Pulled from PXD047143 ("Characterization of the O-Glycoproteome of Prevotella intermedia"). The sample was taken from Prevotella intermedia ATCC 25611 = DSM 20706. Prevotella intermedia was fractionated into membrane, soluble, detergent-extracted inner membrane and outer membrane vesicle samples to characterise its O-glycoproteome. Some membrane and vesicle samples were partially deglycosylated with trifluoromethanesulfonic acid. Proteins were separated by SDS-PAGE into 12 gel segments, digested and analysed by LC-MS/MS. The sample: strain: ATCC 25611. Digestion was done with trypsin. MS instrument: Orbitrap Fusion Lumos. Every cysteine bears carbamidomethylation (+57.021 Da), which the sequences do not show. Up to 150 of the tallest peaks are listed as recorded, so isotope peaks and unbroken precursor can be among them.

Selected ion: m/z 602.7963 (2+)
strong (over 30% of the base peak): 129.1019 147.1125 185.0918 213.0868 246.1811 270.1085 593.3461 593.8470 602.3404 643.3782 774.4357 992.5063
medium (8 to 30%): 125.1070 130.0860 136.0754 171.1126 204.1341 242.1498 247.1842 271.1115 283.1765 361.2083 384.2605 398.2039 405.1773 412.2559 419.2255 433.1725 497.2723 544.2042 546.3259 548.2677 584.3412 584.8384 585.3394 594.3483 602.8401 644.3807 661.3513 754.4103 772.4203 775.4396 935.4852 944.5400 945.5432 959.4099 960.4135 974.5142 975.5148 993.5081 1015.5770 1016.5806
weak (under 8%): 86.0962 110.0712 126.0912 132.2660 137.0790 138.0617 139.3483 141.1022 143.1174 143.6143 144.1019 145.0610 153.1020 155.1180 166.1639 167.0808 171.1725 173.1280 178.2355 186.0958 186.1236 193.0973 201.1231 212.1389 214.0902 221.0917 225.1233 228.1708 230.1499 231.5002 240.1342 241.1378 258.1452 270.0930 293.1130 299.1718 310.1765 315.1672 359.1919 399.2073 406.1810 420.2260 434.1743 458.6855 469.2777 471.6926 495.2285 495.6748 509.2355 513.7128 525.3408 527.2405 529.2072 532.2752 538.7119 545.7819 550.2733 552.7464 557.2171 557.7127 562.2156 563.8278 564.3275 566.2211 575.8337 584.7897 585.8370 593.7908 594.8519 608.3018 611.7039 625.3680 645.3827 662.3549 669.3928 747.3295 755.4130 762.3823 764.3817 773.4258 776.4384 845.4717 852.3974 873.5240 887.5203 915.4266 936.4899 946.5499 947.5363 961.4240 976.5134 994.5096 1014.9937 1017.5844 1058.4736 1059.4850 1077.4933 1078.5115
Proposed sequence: [+26.0157]-DAGYEPGKDVK 85%; other 15%
Modifications: an acetaldehyde adduct on the N-terminus; Intensity explained: 54%; Bond coverage: 9 of 10; From protein: Enolase (eno, A0A2A6EF08); Position in protein: 227-237; Taxon: Prevotella intermedia; Measured neutral mass: 1203.578 Da; Stretches of unproven order: G7-K8
Peak annotations: 147.1125: y1 | 246.1811: y2 | 361.2083: y3 | 546.3259: y5 | 643.3782: y6 | 772.4203: y7 | 935.4852: y8 | 992.5063: y9 | 532.2752: y10^2 | 213.0868: b2 | 270.1085: b3 | 433.1725: b4 | 562.2156: b5 | 959.4099: b9 | 1058.4736: b10 | 129.1019: y1-H2O | 130.0860: y1-NH3 | 228.1708: y2-H2O | 625.3680: y6-H2O | 754.4103: y7-H2O | 544.2042: b5-H2O | 471.6926: b9-NH3^2 | 185.0918: a2 | 405.1773: a4 | 593.7908: parent-H2O^2 | 186.1236: int(GK) | 193.0973: int(GY-CO) | 221.0917: int(GY) | 283.1765: int(PGK) | 293.1130: int(YE) | 398.2039: int(PGKD) | 497.2723: int(PGKDV) | 136.0754: immonium Y | 137.0790: immonium Y+i | 186.0958: a2+i | 214.0902: b2+i | 247.1842: y2+i | 271.1115: b3+i | 399.2073: int(PGKD)+i | 406.1810: a4+i | 434.1743: b4+i | 644.3807: y6+i | 645.3827: y6+2i | 755.4130: y7-H2O+i | 773.4258: y7+i | 936.4899: y8+i | 960.4135: b9+i | 961.4240: b9+2i | 993.5081: y9+i | 994.5096: y9+2i | 1059.4850: b10+i